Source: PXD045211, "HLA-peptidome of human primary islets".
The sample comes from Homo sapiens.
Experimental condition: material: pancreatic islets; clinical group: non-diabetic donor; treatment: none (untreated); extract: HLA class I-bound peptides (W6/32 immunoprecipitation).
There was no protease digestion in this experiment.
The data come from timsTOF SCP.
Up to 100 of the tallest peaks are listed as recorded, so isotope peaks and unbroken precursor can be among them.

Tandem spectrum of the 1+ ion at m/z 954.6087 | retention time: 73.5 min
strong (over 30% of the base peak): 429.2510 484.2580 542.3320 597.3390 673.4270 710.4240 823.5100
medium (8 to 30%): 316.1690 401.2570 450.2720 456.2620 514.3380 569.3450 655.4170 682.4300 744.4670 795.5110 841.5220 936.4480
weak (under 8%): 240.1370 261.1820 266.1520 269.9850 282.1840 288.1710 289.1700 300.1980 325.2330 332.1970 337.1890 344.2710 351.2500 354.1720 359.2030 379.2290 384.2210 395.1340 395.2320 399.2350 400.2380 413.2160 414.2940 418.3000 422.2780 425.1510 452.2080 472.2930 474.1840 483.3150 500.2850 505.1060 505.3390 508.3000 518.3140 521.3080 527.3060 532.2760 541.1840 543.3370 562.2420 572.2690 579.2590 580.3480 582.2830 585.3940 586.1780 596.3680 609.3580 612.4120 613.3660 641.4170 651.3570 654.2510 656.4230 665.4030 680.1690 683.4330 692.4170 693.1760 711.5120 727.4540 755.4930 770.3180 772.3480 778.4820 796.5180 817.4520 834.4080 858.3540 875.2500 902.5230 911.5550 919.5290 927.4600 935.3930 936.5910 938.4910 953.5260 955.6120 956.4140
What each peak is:
- 505.3390: y4
- 673.4270: y6 +PA
- 744.4670: y7 +A
- 841.5220: y8 +P
- 282.1840: b3 +IPA
- 379.2290: b4 +P
- 450.2720: b5 +A
- 597.3390: b6 +F
- 710.4240: b7 +L
- 823.5100: b8 +L
- 692.4170: b7-H2O
- 422.2780: a5
- 569.3450: a6
- 682.4300: a7
- 795.5110: a8
- 936.5910: prec-H2O
- 240.1370: internal APA
- 266.1520: internal PAP
- 316.1690: internal PAF
- 332.1970: internal AFL
- 337.1890: internal PAPA
- 429.2510: internal PAFL
- 484.2580: internal PAPAF
- 542.3320: internal PAFLL
- 543.3370: internal PAFLL M+1
- 683.4330: a7 M+1
- 796.5180: a8 M+1
Top candidate: IPAPAFLLL (99%)
Modified residues: none
Calculated mass: 953.5950 Da
Mass error: +6.7 ppm
Bonds covered: 8 of 8
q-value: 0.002
From protein: Focadhesin (FOCAD, Q5VW36)
Taxon: Homo sapiens
Neutral mass: 953.601 Da
Order taken from the database: none